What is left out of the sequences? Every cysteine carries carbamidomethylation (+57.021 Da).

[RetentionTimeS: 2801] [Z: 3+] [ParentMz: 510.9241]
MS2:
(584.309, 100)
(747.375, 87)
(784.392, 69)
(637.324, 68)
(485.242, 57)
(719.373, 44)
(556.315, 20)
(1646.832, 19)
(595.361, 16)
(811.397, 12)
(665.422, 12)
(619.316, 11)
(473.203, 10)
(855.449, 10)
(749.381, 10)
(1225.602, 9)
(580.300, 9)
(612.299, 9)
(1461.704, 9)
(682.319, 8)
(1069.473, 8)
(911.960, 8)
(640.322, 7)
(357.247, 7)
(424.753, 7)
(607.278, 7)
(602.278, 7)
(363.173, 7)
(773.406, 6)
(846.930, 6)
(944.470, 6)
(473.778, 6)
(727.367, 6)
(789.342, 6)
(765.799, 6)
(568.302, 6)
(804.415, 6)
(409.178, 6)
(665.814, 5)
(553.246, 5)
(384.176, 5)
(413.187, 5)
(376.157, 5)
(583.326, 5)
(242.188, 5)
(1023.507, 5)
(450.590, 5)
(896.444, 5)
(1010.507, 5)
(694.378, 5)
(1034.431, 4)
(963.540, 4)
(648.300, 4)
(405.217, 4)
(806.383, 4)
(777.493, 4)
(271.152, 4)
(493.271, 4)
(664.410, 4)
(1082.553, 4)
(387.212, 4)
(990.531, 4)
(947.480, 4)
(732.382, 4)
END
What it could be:
* NRVDVYFGSAQFK (0.99)
Modifications: none | Mass error: -8.0 ppm | Share of listed intensity explained: 58% | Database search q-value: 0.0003 | Observed mass: 1529.750 Da
Explained peaks:
584.309: b5
747.375: b6
784.392: y7
637.324: y6
485.242: b4
719.373: a6
556.315: a5
619.316: y6-18
580.300: y5
271.152: b2
493.271: y4

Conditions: Digestion enzyme: trypsin. What were the spectra measured on? timsTOF Pro.